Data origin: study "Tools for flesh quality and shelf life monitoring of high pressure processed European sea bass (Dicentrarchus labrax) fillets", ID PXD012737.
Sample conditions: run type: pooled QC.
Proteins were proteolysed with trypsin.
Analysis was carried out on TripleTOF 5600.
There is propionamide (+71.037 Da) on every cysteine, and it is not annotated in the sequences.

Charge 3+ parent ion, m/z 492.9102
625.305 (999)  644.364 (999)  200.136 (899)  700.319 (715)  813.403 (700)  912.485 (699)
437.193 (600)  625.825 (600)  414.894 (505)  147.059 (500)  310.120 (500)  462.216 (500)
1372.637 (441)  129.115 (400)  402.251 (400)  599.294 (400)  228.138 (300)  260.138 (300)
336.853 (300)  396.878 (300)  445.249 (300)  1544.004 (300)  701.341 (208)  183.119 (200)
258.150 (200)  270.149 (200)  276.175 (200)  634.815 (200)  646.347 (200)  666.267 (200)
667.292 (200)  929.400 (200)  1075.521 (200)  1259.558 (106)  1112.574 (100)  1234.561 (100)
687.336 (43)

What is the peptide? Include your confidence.
1. NICYVITHGEEK - firm

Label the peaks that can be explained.
  625.305 y_10^2
  200.136 a_2
  700.319 y_6
  813.403 y_7
  912.485 y_8
  462.216 y_4
  228.138 b_2
  1075.521 y_9

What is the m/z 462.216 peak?
The ion y_4 gives the peak at m/z 462.216; it corresponds to the last 4 residues (GEEK), charge 1+.

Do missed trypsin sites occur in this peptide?
The peptide contains none.

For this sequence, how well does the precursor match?
The theoretical m/z is 492.9099, which gives an error of +0.6 ppm.

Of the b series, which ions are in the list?
b2.